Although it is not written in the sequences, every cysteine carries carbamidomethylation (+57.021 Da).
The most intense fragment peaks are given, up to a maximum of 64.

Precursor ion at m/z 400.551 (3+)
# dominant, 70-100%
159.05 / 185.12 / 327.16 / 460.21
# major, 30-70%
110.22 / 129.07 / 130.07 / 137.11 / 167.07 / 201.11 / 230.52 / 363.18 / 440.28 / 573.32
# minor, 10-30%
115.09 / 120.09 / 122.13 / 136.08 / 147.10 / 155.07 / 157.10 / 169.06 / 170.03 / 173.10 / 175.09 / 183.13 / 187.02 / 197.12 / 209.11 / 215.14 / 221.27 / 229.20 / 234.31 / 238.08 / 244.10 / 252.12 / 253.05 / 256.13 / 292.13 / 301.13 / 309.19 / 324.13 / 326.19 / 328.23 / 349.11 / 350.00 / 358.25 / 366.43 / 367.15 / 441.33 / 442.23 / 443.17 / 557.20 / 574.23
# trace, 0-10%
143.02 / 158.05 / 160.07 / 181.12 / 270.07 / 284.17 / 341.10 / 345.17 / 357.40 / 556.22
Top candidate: K(+8.01)AHDNWLAAR(+10.01)
Confidence: very high, 99%
Chemical formula: C40[13C]12H80N12[15N]6O14
Monoisotopic mass: 1198.6326 Da
Bond coverage: 6 of 9
Protein: Melanoma inhibitory activity protein 2 (MIA2, Q96PC5)
Protein's organism: Homo sapiens
Neutral mass: 1198.631 Da
Peak assignments:
ion	m/z
y3	327.16
y1	185.12
b4	460.21
imm W	159.05
y4	440.28
b4++	230.52
imm H	110.22
y1-H2O	167.07
y2	256.13
b4-H2O	442.23
y3-H2O	309.19
b3++	173.10
y4 iso1	441.33
b3	345.17

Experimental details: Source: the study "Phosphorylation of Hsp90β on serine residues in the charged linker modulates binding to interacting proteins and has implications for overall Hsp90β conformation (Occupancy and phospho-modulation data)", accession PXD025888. Source species: Homo sapiens. The spectra were recorded on Orbitrap Fusion. Fragment tolerance: 0.5 m/z.